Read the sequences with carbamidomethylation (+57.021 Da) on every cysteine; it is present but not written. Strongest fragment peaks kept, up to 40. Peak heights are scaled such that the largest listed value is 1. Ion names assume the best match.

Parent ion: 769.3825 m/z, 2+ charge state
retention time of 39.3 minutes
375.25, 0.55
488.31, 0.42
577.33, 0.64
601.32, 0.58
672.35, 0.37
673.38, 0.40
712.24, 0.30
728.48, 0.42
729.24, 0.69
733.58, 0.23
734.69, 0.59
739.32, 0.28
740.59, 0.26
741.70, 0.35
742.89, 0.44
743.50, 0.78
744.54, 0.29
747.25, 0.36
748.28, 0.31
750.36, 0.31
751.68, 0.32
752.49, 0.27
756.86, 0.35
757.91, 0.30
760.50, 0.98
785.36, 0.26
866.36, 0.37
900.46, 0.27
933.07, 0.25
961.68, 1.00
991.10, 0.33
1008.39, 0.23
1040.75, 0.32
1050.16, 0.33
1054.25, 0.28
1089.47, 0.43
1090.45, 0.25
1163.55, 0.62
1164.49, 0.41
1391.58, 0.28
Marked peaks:
375.25: y3+ +DIK
488.31: y4+ +L
601.32: y5+ +L
672.35: y6+ +A
743.50: y7+ +A
961.68: y9+ +SM
1089.47: y10+ +Q
712.24: y13++ +ADF
577.33: b5+
866.36: b8+ +SMA
1163.55: b11+ +ALL
1391.58: b13+ +DI
760.50: prec-H2O++
744.54: y7+ isotope
1090.45: y10+ isotope
1164.49: b11+ isotope
Top hit: DADFQSMAALLDIK
Reliability: 0.99
Not ruled out: n/a
Calculated mass: 1536.7494 Da
Precursor mass error: +0.7 ppm
Protein: Penicillin-binding protein (B2M23_17335, A0AAC9QWY6)
Location: 193-206
Organism: Eubacterium limosum
Order not shown by the fragments: A2-F4, S6-M7, D12-I13

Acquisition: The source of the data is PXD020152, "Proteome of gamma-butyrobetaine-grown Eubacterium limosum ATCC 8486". The sample under study is from Eubacterium limosum. Conditions of this sample: strain: ATCC 8486; genome: CP019962.1; material: cells; treatment: gamma-butyrobetaine as growth substrate; dose: 50 mM; medium: defined anaerobic low salt medium. Cleavage enzyme: trypsin. For these measurements the instrument was Orbitrap Fusion. Expect fragment mass errors of up to 0.5 m/z.